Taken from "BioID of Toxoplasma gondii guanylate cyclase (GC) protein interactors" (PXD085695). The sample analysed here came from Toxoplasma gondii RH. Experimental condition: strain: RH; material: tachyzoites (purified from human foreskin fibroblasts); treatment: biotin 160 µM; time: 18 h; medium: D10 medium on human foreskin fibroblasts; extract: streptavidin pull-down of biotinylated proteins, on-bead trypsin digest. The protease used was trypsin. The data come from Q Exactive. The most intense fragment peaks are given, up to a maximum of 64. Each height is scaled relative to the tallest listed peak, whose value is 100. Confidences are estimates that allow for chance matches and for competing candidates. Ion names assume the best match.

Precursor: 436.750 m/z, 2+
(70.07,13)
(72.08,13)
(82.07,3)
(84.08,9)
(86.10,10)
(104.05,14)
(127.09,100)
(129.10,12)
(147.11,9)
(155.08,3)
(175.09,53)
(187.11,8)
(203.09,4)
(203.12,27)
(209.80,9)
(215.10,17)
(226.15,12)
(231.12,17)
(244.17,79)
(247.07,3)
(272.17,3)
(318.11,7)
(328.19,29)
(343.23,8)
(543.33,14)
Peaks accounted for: 147.11 [y1 +K] | 244.17 [y2 +P] | 343.23 [y3 +V] | 203.09 [b2 +AM] | 318.11 [b3 +D] | 129.10 [y1-H2O] | 226.15 [y2-H2O] | 175.09 [a2] | 187.11 [int(DV-CO)] | 215.10 [int(DV)] | 247.07 [int(MD)] | 328.19 [int(DVL)] | 70.07 [P immonium] | 72.08 [V immonium] | 84.08 [K-NH3 immonium] | 86.10 [L/I immonium] | 104.05 [M immonium]
Possible peptides:
1. AMDVLVPK	99%
Formula: C39H69N9O11S
Intensity explained: 63%
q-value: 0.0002
Organism: Toxoplasma gondii